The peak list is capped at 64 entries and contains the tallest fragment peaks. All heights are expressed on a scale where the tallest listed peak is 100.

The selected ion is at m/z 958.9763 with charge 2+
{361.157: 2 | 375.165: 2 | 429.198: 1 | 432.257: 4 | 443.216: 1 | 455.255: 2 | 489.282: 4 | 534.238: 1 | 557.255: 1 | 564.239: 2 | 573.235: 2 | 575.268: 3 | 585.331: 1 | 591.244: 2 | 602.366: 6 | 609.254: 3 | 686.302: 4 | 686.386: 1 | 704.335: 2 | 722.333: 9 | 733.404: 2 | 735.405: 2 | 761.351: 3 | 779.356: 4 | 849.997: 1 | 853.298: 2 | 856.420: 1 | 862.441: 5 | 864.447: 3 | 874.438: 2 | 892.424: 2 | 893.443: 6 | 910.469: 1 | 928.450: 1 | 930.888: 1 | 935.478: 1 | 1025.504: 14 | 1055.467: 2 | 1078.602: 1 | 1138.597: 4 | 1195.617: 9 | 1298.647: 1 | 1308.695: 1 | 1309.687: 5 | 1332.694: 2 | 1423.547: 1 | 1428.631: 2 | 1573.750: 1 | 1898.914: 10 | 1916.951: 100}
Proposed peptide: FGSTSELGIYEMLGSGLR (firm)
Modified residues: none
Monoisotopic mass: 1915.9350 Da
Bonds covered: 9 of 17
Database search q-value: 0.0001
Source protein: DNA repair protein RadA (radA, A0A1M5R5I6)
Residues: 255-272
Order not fixed by the main ion series: F1-E6, S15-R18
Fragment annotation: 375.17: b4-H2O, 432.26: y4, 489.28: y5, 585.33: y6-NH3, 591.24: b6-H2O, 602.37: y6, 609.25: b6, 704.34: b7-H2O, 722.33: b7, 733.40: y7, 761.35: b8-H2O, 779.36: b8, 862.44: y8, 864.45: a9, 874.44: b9-H2O, 892.42: b9, 1025.50: y9, 1138.60: y10, 1195.62: y11, 1308.70: y12, 1916.95: parent

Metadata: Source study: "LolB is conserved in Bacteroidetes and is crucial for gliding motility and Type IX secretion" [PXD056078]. Sample organism: Flavobacterium johnsoniae. Protease used: trypsin. Instrument | timsTOF Pro.